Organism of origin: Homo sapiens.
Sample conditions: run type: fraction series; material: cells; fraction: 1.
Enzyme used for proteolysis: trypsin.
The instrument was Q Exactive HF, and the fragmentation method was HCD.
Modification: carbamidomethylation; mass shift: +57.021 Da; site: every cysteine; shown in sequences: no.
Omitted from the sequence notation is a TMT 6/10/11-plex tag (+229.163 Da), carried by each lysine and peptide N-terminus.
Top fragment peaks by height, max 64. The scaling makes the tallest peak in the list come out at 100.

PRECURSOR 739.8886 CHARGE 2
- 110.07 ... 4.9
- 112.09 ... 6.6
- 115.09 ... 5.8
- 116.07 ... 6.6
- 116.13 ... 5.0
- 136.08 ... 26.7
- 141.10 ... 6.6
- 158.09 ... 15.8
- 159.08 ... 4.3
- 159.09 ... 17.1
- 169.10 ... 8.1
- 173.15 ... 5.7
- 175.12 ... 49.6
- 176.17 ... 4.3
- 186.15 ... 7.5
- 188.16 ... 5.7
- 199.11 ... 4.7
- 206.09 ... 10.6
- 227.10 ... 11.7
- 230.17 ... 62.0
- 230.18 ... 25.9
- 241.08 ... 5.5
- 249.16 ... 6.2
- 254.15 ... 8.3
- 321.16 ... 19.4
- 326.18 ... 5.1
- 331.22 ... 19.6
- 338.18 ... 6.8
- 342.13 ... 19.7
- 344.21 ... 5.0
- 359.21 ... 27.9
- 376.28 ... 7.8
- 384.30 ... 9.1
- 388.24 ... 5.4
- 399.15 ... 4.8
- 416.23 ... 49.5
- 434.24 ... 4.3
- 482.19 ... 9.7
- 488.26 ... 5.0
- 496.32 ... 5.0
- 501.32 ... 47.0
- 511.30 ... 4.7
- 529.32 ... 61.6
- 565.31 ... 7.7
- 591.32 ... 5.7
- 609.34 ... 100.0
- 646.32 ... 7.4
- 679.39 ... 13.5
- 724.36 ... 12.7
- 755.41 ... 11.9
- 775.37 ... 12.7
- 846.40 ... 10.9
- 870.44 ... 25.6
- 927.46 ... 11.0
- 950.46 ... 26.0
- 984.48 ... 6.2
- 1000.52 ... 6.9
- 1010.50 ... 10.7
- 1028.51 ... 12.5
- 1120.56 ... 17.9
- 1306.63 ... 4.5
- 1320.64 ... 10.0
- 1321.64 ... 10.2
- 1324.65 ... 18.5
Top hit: EGLPEDGTLYR
Estimated probability: 99%
Precursor mass error: +0.7 ppm; Explained intensity: 71%; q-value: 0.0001; Source protein: General transcription factor 3C polypeptide 2 (GTF3C2, Q8WUA4); Protein's organism: Homo sapiens
Marked peaks:
mz,ion
609.34,y(5)
230.17,whole tag
529.32,b(3)
175.12,y(1)
416.23,b(2)
501.32,a(3)
359.21,b(1)
136.08,imm Y
950.46,y(8)
870.44,b(6)
342.13,int. PED
331.22,a(1)
321.16,y(2)-NH3
1120.56,y(10)
158.09,y(1)-NH3
724.36,y(6)
1028.51,b(8)
755.41,b(5)
227.10,int. PE
927.46,b(7)
1010.50,b(8)-H2O
1000.52,a(8)
338.18,y(2)
112.09,imm R-NH3
591.32,y(5)-H2O
388.24,a(2)
399.15,int. PEDG
199.11,int. PE-CO
434.24,y(3)-NH3
159.08,int. GT